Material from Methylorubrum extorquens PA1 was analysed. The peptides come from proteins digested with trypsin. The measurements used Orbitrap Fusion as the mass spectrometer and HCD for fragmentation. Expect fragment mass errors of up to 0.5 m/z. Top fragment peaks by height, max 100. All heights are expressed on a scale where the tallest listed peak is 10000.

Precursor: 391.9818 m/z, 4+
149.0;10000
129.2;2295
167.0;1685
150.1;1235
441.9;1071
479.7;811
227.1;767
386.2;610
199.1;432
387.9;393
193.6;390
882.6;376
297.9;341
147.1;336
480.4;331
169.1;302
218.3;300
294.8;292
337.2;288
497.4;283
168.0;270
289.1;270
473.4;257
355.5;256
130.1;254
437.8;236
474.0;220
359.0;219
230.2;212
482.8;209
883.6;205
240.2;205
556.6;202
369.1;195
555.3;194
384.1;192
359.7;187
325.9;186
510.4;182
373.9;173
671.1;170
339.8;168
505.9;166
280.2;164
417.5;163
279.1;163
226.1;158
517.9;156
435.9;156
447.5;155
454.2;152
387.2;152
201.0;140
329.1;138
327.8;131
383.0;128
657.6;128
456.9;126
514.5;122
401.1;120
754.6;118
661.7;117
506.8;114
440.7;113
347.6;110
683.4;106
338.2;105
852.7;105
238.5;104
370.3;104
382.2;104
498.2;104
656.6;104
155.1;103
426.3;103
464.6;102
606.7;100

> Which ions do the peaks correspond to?
ion	m/z
y1	147.1
y2	218.3
y4	386.2
y4²⁺	193.6
y9	882.6
y9²⁺	441.9
y11²⁺	556.6
y14³⁺	479.7
y1-H2O	129.2
b3-H2O	337.2
y4 M+1	387.2
y9 M+1	883.6

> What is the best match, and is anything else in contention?
- KPEVTKPEAAKPAAK (99%)